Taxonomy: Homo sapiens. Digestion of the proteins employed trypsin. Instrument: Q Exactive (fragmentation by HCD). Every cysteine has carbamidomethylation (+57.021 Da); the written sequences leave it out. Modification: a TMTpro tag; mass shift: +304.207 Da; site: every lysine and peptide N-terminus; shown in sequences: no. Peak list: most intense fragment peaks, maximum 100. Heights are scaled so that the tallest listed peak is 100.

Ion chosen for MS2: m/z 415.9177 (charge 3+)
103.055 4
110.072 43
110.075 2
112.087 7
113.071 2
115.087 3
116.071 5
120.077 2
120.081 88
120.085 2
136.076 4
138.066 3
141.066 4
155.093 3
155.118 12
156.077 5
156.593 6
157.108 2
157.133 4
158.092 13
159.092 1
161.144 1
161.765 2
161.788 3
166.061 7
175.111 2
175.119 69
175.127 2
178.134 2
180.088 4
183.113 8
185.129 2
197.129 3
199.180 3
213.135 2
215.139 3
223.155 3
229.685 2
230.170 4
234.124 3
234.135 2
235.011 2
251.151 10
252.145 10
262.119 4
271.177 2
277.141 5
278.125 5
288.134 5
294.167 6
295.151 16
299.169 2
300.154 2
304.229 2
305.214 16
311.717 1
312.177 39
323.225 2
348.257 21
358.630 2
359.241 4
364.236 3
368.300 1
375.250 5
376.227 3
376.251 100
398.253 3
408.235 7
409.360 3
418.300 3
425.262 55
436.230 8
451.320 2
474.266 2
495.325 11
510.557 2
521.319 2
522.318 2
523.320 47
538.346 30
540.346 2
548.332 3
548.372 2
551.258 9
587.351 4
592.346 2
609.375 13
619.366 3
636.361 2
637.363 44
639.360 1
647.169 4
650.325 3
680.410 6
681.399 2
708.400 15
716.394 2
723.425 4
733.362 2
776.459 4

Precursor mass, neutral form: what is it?
(m/z − 1.00728) × 3 = 1244.731 Da.

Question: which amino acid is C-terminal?
Residue: arginine (R).

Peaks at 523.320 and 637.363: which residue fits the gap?
Peak-to-peak difference 114.043; matches asparagine (N), residue mass 114.043.

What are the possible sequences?
1) AFNALIHR, confident, 99%

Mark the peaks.
b1	376.251
imm F	120.081
y1	175.119
y3	425.262
b2	523.320
b3	637.363
imm H	110.072
y2	312.177
y4	538.346
a1	348.257
cleaved tag	305.214
y2-NH3	295.151
b4	708.400
y1-NH3	158.092
a2	495.325
IH internal	251.151
y3-NH3	408.235
imm R-NH3	112.087
a4	680.410
y2-H2O	294.167
y2^2+	156.593
AL-CO internal	157.133
y6	723.425
FN internal	262.119
LIH internal	364.236
FN-CO internal	234.124
IH-CO internal	223.155
y1-H2O	157.108
AL internal	185.129
y3^2+	213.135
y4-NH3	521.319
NAL internal	299.169

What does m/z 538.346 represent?
The signal at m/z 538.346 is annotated y4: the last 4 residues (LIHR), charge 1+.

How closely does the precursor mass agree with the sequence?
The m/z calculates to 415.9178, so the error is -0.1 ppm.

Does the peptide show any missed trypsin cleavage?
None present.